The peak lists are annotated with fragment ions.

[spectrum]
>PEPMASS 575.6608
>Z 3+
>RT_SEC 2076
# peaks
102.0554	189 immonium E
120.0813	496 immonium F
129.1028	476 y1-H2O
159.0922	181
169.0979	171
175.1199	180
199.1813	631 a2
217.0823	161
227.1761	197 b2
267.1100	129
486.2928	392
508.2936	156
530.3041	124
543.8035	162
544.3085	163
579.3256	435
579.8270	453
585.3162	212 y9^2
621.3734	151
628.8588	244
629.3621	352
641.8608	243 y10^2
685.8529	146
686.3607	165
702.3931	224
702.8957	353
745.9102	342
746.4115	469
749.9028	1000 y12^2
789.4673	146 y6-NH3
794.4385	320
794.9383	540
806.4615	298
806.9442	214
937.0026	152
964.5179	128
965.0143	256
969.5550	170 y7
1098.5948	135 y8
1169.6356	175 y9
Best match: LLSEIAEYFKEVRK
Confidence: probable, 90%
Modifications: none
Calculated monoisotopic mass: 1723.9509 Da
Source protein: Oxaloacetate decarboxylase, alpha subunit (SAMN02745219_00413, A0A1M6BJ42)
Residues: 264-277

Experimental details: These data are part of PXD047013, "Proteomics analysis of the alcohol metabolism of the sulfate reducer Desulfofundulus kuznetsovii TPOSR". Sample species: Desulfofundulus sp. TPOSR. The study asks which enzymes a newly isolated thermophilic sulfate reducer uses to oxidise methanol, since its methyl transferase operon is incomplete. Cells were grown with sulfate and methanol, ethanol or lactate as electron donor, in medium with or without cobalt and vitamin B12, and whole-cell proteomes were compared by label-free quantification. Experimental condition: strain: TPOSR (DSM 110707); genome: GCF_011393055.1; material: cells; treatment: lactate (20 mM) as electron donor; time: mid-exponential phase. Digestion was done with trypsin. MS/MS on Orbitrap Exploris 480, fragmentation by HCD.